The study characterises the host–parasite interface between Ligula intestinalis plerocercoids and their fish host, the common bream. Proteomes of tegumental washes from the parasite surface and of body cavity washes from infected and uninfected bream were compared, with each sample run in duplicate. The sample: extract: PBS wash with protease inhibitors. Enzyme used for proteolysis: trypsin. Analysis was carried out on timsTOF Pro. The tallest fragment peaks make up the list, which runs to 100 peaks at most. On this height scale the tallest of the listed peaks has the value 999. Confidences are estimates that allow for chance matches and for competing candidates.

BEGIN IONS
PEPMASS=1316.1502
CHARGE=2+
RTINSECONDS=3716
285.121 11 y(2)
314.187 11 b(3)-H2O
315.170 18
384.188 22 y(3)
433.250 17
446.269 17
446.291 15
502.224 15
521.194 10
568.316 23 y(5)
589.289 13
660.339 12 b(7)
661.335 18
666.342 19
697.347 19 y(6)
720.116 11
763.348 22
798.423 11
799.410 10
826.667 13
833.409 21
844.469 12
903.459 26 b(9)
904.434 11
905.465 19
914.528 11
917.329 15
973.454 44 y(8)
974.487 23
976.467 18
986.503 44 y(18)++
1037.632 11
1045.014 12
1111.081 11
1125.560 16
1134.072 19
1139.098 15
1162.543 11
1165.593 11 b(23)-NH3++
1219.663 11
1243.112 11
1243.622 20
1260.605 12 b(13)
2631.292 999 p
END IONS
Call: AFLAAADKDGDGKIGIDEFEALVHE - strong
Mods: none
Elemental formula: C117H179N29O40
Neutral mass: 2630.286 Da
Stretches of unproven order: A1-D7, K8-D9, G10-K13, I14-D17, E18-F19, A21-L22, H24-E25